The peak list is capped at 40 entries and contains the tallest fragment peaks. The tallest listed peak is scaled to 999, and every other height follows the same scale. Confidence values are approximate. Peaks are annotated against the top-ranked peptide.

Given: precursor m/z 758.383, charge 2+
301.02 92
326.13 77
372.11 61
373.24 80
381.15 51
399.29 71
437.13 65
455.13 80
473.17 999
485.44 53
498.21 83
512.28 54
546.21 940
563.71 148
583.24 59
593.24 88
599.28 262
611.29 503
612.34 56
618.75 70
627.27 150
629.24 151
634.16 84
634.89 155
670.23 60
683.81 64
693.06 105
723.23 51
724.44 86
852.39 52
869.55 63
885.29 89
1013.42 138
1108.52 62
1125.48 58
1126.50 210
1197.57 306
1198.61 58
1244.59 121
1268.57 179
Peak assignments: 301.02 y3-H2O, 372.11 y4-H2O, 373.24 b3, 473.17 a4, 611.29 b5-H2O, 629.24 b5, 885.29 b7, 1013.42 b8, 1108.52 b9-H2O, 1125.48 y10-H2O, 1126.50 b9, 1197.57 b10, 1198.61 b10 isotope, 1268.57 b11
Suggested sequence: MIQQQQQQLAAQT
Match confidence: 0.99
Modified residues: none | Molecular formula: C62H106N20O22S | Theoretical neutral mass: 1514.7511 Da | Matched intensity: 49% | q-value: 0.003 | Protein match: Probable mitochondrial import receptor subunit tom40 (tom40, O13656) | Taxon: Schizosaccharomyces pombe | Specificity: one end was not made by the enzyme | Residues the ladder does not order: M1-Q3, Q12-T13

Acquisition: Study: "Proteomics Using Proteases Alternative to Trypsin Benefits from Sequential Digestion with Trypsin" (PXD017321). The sample material stems from Schizosaccharomyces pombe OY26. Recorded for this sample: strain: oy26; material: whole cell lysate; extract: in-gel digest with GluC. Protease for the digest: Glu-C. The spectra come from LTQ Orbitrap Elite, and fragmentation was by CID. Fragment tolerance: 0.5 m/z.